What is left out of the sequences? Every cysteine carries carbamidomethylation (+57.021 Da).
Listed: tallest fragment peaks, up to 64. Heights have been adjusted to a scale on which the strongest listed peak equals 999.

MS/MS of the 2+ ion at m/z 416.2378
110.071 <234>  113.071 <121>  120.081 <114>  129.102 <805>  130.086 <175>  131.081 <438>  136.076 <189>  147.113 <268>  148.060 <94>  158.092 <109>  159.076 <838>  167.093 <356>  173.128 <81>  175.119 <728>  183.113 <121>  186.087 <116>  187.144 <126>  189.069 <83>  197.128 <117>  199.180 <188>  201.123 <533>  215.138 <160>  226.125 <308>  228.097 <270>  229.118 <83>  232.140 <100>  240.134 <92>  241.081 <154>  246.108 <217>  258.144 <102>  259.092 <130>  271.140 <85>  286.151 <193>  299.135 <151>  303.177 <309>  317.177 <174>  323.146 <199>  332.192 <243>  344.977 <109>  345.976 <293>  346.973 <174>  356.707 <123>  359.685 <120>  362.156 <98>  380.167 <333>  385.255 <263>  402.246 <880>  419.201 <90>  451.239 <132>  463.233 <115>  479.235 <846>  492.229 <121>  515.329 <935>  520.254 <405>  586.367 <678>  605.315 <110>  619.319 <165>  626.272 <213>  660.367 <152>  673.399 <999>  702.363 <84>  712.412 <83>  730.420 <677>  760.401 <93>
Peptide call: TGSALVQR
Reliability: confident, 99%
Modifications: none | Formula: C34H62N12O12 | Calculated mass: 830.4610 Da | Bond coverage: 7 of 7 | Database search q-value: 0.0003 | Source protein: Protein PML (PML, P29590) | Species: Homo sapiens | Stretches of unproven order: none
Matched peaks:
673.399	y6+
515.329	y4+
402.246	y3+
159.076	b2+
175.119	y1+
586.367	y5+
730.420	y7+
131.081	a2+
303.177	y2+
228.097	b3-H2O+
246.108	b3+
286.151	y2-NH3+
299.135	b4-H2O+
356.707	y7-H2O++
158.092	y1-NH3+
712.412	y7-H2O+

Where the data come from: Species of origin: Homo sapiens. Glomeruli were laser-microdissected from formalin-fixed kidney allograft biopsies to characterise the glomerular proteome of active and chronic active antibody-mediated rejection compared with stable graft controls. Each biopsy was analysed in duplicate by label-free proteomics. Proteins were digested with trypsin. Measurements were performed with Orbitrap Fusion Lumos as the instrument.